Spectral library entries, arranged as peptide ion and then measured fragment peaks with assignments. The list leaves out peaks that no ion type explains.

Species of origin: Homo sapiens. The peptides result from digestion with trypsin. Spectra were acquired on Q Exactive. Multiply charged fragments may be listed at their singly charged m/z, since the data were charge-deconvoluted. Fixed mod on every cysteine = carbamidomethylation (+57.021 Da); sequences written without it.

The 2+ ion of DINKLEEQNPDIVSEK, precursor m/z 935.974
201.123[100] a2
229.118[43] b2
258.145[17] y2-H2O
326.172[29] internal PDI
343.161[21] b3
363.187[98] y3
462.256[59] y4
566.331[38] b5-H2O
575.340[39] y5
584.342[49] b5
713.385[23] b6
787.421[97] y7
901.465[24] y8
1029.520[15] y9
1158.553[28] y10
1269.593[14] y11-H2O
1287.607[46] y11
1296.597[26] b11
1400.681[59] y12
Match confidence: 0.99